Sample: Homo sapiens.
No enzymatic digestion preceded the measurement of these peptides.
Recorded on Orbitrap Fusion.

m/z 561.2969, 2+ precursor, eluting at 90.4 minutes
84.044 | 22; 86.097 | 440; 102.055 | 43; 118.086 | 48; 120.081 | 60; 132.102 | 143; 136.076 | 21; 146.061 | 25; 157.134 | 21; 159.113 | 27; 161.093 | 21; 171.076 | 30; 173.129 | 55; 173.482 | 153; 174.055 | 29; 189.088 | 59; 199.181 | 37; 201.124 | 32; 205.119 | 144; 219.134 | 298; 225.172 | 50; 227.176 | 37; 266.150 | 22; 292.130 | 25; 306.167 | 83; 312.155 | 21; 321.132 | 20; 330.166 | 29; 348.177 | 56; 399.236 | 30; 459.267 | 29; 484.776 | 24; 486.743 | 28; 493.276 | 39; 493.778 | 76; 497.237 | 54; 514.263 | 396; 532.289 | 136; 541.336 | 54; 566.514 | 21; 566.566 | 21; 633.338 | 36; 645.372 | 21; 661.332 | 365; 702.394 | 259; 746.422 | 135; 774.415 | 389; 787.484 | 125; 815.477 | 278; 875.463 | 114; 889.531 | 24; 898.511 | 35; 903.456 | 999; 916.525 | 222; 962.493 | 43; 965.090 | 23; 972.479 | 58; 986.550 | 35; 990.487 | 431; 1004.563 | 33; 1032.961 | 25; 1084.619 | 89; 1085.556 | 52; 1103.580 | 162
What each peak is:
84.044 → immonium E-H2O
86.097 → immonium L/I
102.055 → immonium E
120.081 → immonium F
132.102 → y1+
201.124 → y2-H2O+
219.134 → y2+
330.166 → y3-H2O+
348.177 → y3+
399.236 → b3+
486.743 → b8-H2O++
497.237 → b4-NH3+
514.263 → b4+
633.338 → a5+
661.332 → b5+
746.422 → a6+
774.415 → b6+
875.463 → a7+
903.456 → b7+
962.493 → a8+
972.479 → b8-H2O+
990.487 → b8+
Proposed sequence: RIEDFIESL
Reliability: 99%
Molecular formula: C50H80N12O17
Precursor error: +2.5 ppm
Explained intensity: 61%
Source protein: Trafficking protein particle complex subunit 9 (TRAPPC9, Q96Q05)
Protein's organism: Homo sapiens